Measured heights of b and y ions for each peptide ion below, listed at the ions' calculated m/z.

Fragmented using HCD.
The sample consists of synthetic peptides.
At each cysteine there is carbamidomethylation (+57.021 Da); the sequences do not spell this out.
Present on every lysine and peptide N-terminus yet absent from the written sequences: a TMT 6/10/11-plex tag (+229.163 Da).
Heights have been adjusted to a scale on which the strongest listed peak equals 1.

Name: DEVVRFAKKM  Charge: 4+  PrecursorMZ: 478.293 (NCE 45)
  150.058 [0.03] y1
  345.197 [0.56] b1
  414.742 [0.09] b5^2
  432.791 [0.07] y3^2
  446.621 [0.02] y7^3
  468.309 [0.20] y4^2
  474.240 [1.00] b2
  479.644 [0.06] y8^3
  488.277 [0.01] b6^2
  507.316 [0.17] y2
  522.658 [0.10] y9^3
  541.843 [0.28] y5^2
  573.308 [0.53] b3
  672.377 [0.12] b4
  702.424 [0.02] b8^2
  828.478 [0.02] b5
  1046.583 [0.02] b7

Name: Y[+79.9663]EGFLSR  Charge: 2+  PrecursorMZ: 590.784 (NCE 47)
  175.119 [1.00] y1
  262.151 [0.31] y2
  375.235 [0.13] y3
  473.200 [0.28] b1
  522.303 [0.07] y4
  579.325 [0.27] y5
  602.242 [0.27] b2
  659.264 [0.51] b3
  708.367 [0.06] y6
  806.332 [0.19] b4
  919.416 [0.01] b5

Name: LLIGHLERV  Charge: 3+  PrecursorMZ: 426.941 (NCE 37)
  274.187 [0.11] y2
  327.190 [0.19] y5^2
  343.254 [0.87] b1
  355.701 [0.05] y6^2
  382.255 [0.04] b5^2
  403.230 [0.22] y3
  456.338 [1.00] b2
  516.314 [0.54] y4
  569.422 [0.18] b3
  626.444 [0.38] b4
  653.373 [0.08] y5
  710.394 [0.17] y6
  823.478 [0.03] y7
  936.562 [0.01] y8

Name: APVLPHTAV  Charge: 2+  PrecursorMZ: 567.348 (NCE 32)
  189.123 [0.01] y2
  290.171 [0.03] y3
  301.207 [0.14] b1
  398.260 [0.01] b2
  422.766 [0.55] b6^2
  427.230 [0.04] y4
  473.290 [0.51] b7^2
  497.328 [0.23] b3
  508.808 [0.20] b8^2
  524.283 [0.15] y5
  610.413 [1.00] b4
  707.465 [0.04] b5
  833.488 [0.02] y8
  844.524 [0.04] b6

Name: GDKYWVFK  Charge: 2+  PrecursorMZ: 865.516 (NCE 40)
  287.192 [0.08] b1
  376.276 [1.00] y1
  402.219 [0.65] b2
  523.344 [0.79] y2
  554.813 [0.15] b5^2
  604.347 [0.17] b6^2
  622.413 [0.32] y3
  664.910 [0.33] y6^2
  759.477 [0.61] b3
  808.492 [0.31] y4
  922.540 [0.72] b4
  971.555 [0.20] y5
  1108.619 [0.74] b5
  1207.688 [0.53] b6
  1328.813 [0.13] y6
  1354.756 [0.14] b7

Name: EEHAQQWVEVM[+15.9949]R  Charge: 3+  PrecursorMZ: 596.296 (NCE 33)
  175.119 [0.10] y1
  313.161 [0.92] b3^2
  322.154 [0.04] y2
  348.679 [0.38] b4^2
  359.213 [0.08] b1
  412.709 [1.00] b5^2
  421.223 [0.41] y3
  476.738 [0.91] b6^2
  488.255 [0.31] b2
  546.269 [0.01] y8^2
  550.265 [0.26] y4
  569.778 [0.22] b7^2
  619.312 [0.09] b8^2
  625.314 [0.42] b3
  649.334 [0.28] y5
  683.833 [0.08] b9^2
  696.351 [0.33] b4
  733.367 [0.02] b10^2
  824.410 [0.11] b5
  835.413 [0.20] y6
  952.469 [0.03] b6
  963.472 [0.10] y7
  1091.530 [0.02] y8

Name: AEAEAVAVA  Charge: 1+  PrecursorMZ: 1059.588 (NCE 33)
  301.207 [0.14] b1
  430.250 [0.31] b2
  501.287 [0.22] b3
  630.330 [0.70] b4
  701.367 [1.00] b5
  800.435 [0.73] b6
  871.472 [0.63] b7
  970.541 [0.20] b8

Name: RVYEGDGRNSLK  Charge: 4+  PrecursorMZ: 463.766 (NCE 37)
  193.639 [0.12] b1^2
  243.174 [0.03] b2^2
  324.705 [0.03] b3^2
  376.276 [0.71] y1
  386.271 [0.03] b1
  388.210 [0.19] b8^3
  389.226 [0.12] b4^2
  417.737 [0.05] b5^2
  452.282 [1.00] y6^2
  475.251 [0.95] b6^2
  489.360 [0.21] y2
  492.930 [0.03] b11^3
  503.761 [0.12] b7^2
  509.796 [0.16] y7^2
  538.307 [0.59] y8^2
  576.392 [0.21] y3
  581.812 [0.03] b8^2
  602.828 [0.24] y9^2
  684.359 [0.07] y10^2
  690.435 [0.14] y4
  733.894 [0.03] y11^2
  949.494 [0.02] b6

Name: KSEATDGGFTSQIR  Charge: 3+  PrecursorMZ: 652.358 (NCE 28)
  175.119 [0.19] y1
  288.203 [0.02] y2
  294.218 [0.07] b1^2
  337.734 [0.04] b2^2
  402.255 [0.27] b3^2
  437.774 [0.16] b4^2
  488.297 [0.13] b5^2
  503.294 [0.03] y4
  545.811 [1.00] b6^2
  574.322 [0.09] b7^2
  602.832 [0.12] b8^2
  604.341 [0.06] y5
  676.367 [0.15] b9^2
  726.890 [0.08] b10^2
  751.410 [0.02] y6
  770.406 [0.05] b11^2
  808.431 [0.03] y7
  834.436 [0.10] b12^2
  865.453 [0.25] y8
  890.978 [0.05] b13^2
  980.480 [0.04] y9
  1081.527 [0.04] y10
  1152.564 [0.04] y11
  1368.639 [0.01] y13

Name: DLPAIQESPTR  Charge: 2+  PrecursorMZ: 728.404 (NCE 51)
  175.119 [0.25] y1
  276.167 [0.02] y2
  345.197 [1.00] b1
  373.219 [0.08] y3
  458.281 [0.32] b2
  460.251 [0.12] y4
  555.334 [0.18] b3
  589.294 [0.02] y5
  626.371 [0.33] b4
  717.353 [0.01] y6
  739.455 [0.04] b5
  830.437 [0.01] y7
  867.514 [0.01] b6
  901.474 [0.01] y8
  998.527 [0.02] y9
  1111.611 [0.02] y10

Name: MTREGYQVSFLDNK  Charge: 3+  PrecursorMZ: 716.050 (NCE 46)
  309.683 [0.12] b3^2
  361.211 [0.38] b1
  374.205 [0.06] b4^2
  376.276 [1.00] y1
  402.715 [0.10] b5^2
  462.258 [0.26] b2
  484.247 [0.17] b6^2
  490.319 [0.93] y2
  548.276 [0.61] b7^2
  597.811 [0.15] b8^2
  605.346 [0.47] y3
  618.359 [0.07] b3
  641.327 [0.22] b9^2
  714.861 [0.06] b10^2
  718.430 [0.22] y4
  747.402 [0.08] b4
  804.424 [0.07] b5
  865.498 [0.07] y5
  952.530 [0.12] y6
  967.487 [0.22] b6
  1095.545 [0.17] b7
  1281.646 [0.02] b9
  1656.825 [0.02] b12

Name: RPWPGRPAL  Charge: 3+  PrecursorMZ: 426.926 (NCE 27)
  132.102 [0.18] y1
  193.639 [0.15] b1^2
  300.192 [0.17] y3
  305.687 [0.33] y6^2
  335.205 [0.16] b3^2
  386.271 [0.11] b1
  412.242 [0.09] b5^2
  447.253 [0.12] y8^2
  490.293 [0.15] b6^2
  513.314 [0.22] y5
  610.367 [1.00] y6
  893.499 [0.09] y8

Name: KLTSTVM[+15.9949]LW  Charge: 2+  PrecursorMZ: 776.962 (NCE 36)
  205.097 [0.20] y1
  318.181 [0.13] y2
  444.800 [0.15] b4^2
  465.217 [0.02] y3
  495.323 [0.80] b5^2
  544.858 [1.00] b6^2
  587.428 [0.10] b1
  618.375 [0.65] b7^2
  674.917 [0.05] b8^2
  700.512 [0.07] b2
  801.560 [0.06] b3
  888.592 [0.09] b4
  989.640 [0.20] b5
  1088.708 [0.16] b6
  1235.743 [0.04] b7

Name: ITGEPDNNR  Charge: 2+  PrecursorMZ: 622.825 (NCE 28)
  175.119 [0.14] y1
  289.162 [0.03] y2
  343.254 [0.37] b1
  403.205 [1.00] y3
  444.302 [0.11] b2
  501.323 [0.04] b3
  615.284 [0.60] y5
  630.366 [0.82] b4
  744.327 [0.02] y6
  801.349 [0.07] y7
  842.446 [0.57] b6
  902.396 [0.28] y8
  956.489 [0.03] b7
  1070.532 [0.06] b8